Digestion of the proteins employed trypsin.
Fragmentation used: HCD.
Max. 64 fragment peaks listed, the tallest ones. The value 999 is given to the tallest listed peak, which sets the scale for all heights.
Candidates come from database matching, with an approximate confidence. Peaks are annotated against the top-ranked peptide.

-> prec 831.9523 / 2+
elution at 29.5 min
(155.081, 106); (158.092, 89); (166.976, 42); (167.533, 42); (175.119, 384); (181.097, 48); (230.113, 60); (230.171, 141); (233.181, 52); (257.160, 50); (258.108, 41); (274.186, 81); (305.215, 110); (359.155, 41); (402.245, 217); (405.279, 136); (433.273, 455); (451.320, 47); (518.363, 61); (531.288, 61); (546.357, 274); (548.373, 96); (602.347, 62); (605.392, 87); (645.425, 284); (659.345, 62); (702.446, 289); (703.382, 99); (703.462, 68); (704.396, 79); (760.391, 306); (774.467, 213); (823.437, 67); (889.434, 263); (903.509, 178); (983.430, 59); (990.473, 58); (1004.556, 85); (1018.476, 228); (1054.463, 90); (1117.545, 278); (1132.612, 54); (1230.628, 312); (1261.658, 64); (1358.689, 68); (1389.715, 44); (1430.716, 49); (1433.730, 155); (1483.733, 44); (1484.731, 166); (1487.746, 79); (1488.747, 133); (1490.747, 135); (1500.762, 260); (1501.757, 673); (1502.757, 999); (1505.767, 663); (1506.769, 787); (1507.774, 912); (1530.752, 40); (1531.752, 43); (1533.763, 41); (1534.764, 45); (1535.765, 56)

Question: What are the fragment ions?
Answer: 175.119 is y1 +R, 274.186 is y2 +V, 402.245 is y3 +Q, 531.288 is y4 +E, 659.345 is y5 +Q, 760.391 is y6 +T, 889.434 is y7 +E, 1018.476 is y8 +E, 1117.545 is y9 +V, 1230.628 is y10 +L, 433.273 is b1 +[+304.2071]-Q, 546.357 is b2 +L, 645.425 is b3 +V, 774.467 is b4 +E, 903.509 is b5 +E, 1004.556 is b6 +T, 1132.612 is b7 +Q, 1261.658 is b8 +E, 1389.715 is b9 +Q, 158.092 is y1-NH3, 257.160 is y2-NH3, 405.279 is a1, 518.363 is a2, 823.437 is prec-NH3++, 359.155 is internal ETQ, 305.215 is intact tag

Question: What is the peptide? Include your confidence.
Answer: [+304.2071]-QLVEETQEQVR
Probability correct: 99%

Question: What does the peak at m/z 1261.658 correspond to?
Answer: You are looking at b8 at m/z 1261.658, which corresponds to the first 8 residues (QLVEETQE), charge 1+.

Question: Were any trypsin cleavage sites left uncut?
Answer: Zero missed sites.

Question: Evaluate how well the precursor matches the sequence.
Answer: From the calculated m/z, 831.9527, an error of -0.5 ppm follows.